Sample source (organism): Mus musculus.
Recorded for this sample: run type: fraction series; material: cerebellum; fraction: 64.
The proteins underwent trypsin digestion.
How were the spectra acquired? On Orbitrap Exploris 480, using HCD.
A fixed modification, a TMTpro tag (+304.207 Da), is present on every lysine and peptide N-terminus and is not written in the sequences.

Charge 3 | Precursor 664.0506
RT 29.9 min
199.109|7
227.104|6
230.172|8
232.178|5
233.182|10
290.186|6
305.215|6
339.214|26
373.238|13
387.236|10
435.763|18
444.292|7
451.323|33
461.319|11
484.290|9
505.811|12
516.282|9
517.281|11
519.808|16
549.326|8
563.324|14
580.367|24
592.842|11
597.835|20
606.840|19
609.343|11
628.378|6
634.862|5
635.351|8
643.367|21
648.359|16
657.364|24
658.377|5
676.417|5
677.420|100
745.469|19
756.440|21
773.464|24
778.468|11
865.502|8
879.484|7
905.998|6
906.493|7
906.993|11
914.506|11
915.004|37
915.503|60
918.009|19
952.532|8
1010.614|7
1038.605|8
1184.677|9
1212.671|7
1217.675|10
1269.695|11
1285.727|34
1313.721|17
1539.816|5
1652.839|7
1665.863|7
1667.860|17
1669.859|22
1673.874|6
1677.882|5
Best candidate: RPSQPPASSTPEK
How sure: 99%
Could also be: none found
Chemical formula: C74[13C]14H146N20[15N]4O27 | Error: +8.0 ppm | Bond coverage: 10 of 12 | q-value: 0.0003 | From protein: Protein unc-13 homolog C (Unc13c, Q8K0T7) | Protein positions: 502-514 | Protein's organism: Mus musculus | Measured neutral mass: 1989.130 Da | Residues the ladder does not order: P2-Q4
Peak assignments:
int(TP)	199.11
int(PE)	227.10
whole tag	305.22
y3++	339.21
b4++	387.24
b5++	435.76
y1	451.32
b1	461.32
b6++	484.29
b7++	519.81
b8++	563.32
y2	580.37
b9-H2O++	597.84
b9++	606.84
y9++	609.34
b3-NH3	628.38
b10-H2O++	648.36
b10++	657.36
precursor-NH3+++	658.38
y3	677.42
a4	745.47
b4-NH3	756.44
b4	773.46
y4	778.47
y5	865.50
y6	952.53
a7	1010.61
b7	1038.61
a9	1184.68
b9	1212.67
y9	1217.68
a10	1285.73
b10	1313.72
b12	1539.82